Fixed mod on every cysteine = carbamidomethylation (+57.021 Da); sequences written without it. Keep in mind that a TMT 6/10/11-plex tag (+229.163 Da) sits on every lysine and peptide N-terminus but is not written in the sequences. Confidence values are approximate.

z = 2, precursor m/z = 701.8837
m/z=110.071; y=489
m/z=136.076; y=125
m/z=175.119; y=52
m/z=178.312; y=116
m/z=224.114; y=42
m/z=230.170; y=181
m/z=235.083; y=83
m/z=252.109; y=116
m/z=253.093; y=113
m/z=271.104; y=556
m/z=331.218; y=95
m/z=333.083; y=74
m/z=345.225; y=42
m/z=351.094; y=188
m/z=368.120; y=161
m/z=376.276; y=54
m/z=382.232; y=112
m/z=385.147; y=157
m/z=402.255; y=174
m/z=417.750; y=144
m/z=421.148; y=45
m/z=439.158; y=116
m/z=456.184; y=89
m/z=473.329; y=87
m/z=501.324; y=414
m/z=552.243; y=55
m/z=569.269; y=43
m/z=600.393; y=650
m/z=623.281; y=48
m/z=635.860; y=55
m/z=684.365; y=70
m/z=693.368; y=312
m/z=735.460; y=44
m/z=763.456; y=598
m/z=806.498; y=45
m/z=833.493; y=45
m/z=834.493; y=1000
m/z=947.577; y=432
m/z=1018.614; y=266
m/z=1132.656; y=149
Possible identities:
- TAVVYALANHD [very strong]
Chemical formula: C60[13C]4H100N15[15N]O19
Intensity explained: 86%
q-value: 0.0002
Observed mass: 1401.753 Da
Order taken from the database: H10-D11
Assigned peaks: 110.071 [imm. H], 136.076 [imm. Y], 224.114 [int. NH-CO], 230.170 [cleaved tag], 252.109 [int. NH], 253.093 [y2-H2O], 271.104 [y2], 331.218 [b1], 368.120 [y3-NH3], 385.147 [y3], 402.255 [b2], 439.158 [y4-NH3], 456.184 [y4], 473.329 [a3], 501.324 [b3], 552.243 [y5-NH3], 569.269 [y5], 600.393 [b4], 623.281 [y6-NH3], 693.368 [parent-NH3++], 735.460 [a5], 763.456 [b5], 806.498 [a6], 834.493 [b6], 947.577 [b7], 1018.614 [b8], 1132.656 [b9]

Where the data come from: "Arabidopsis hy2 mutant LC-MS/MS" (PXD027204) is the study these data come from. The sample material stems from Arabidopsis thaliana. The sample: strain: Col-4; material: seedlings; genotype: wild type; medium: half-strength Murashige and Skoog, 1% sucrose, agar; fraction: 5. Protein cleavage by trypsin. The measurements used Orbitrap Fusion Lumos as the mass spectrometer and HCD for fragmentation.